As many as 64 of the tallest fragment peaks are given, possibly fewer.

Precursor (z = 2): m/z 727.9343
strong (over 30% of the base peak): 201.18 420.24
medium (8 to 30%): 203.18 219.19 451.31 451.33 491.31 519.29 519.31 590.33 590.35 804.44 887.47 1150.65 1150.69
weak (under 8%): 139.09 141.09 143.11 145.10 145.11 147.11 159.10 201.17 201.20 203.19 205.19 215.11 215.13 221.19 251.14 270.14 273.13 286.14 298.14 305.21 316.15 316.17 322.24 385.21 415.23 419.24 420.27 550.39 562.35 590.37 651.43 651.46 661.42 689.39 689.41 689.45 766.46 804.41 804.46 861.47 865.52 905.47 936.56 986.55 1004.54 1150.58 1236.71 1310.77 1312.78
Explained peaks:
451.31 y1
550.39 y2
651.43 y3
766.46 y4
865.52 y5
936.56 y6
420.24 b1
519.31 b2
590.35 b3
689.41 b4
804.44 b5
905.47 b6
1004.54 b7
887.47 b6-H2O
986.55 b7-H2O
491.31 a2
562.35 a3
316.15 int(VDT)
305.21 whole tag
Suggested sequence: [+304.2054]-DVAVDTVK[+304.2054]
Match probability: 99%
Modifications: an iTRAQ 8-plex tag on the N-terminus and an iTRAQ 8-plex tag on K8 | Chemical formula: C50[13C]14H111N15[15N]2O20 | Theoretical neutral mass: 1453.8602 Da | Mass error: -4.2 ppm | Share of listed intensity explained: 44% | Bonds covered: 7 of 7

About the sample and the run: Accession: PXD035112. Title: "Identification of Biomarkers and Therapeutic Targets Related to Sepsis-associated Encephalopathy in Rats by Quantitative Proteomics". This sample is of Rattus norvegicus origin. Sample conditions: strain: Sprague-Dawley; material: whole brain tissue; time: 24 h after surgery; mixed groups: cecal ligation and puncture sepsis and sham surgery. Proteolysis was carried out with trypsin. The instrument was TripleTOF 5600.